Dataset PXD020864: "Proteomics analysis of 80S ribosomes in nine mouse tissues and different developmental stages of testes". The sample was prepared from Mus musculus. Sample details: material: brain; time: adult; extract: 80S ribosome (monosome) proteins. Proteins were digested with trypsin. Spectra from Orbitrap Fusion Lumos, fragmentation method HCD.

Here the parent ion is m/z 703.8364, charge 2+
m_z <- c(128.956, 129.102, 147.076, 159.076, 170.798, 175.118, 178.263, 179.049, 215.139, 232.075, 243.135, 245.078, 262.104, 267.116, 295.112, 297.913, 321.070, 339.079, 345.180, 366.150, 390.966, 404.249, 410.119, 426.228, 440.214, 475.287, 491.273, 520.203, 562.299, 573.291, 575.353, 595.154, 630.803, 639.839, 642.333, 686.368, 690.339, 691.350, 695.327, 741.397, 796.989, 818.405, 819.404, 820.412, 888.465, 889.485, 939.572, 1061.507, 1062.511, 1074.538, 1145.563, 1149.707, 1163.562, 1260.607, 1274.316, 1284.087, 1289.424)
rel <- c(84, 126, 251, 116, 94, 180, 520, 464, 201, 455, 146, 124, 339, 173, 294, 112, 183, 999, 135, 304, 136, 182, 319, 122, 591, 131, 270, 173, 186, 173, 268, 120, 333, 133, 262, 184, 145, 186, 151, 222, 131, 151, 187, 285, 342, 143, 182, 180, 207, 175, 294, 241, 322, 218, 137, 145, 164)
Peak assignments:
y1: 147.076
y2-NH3: 245.078
y2: 262.104
b10^2+: 573.291
b11^2+: 630.803
b5: 642.333
prec-NH3^2+: 695.327
b6: 741.397
b7: 888.465
b9: 1074.538
b10: 1145.563
b11: 1260.607
Best match: RKQNDVFGEADQ 99%
Formula: C58H91N19O22
Bond coverage: 6 of 11
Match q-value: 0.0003
Taxon: Mus musculus
Order not shown by the fragments: R1-D5, G8-E9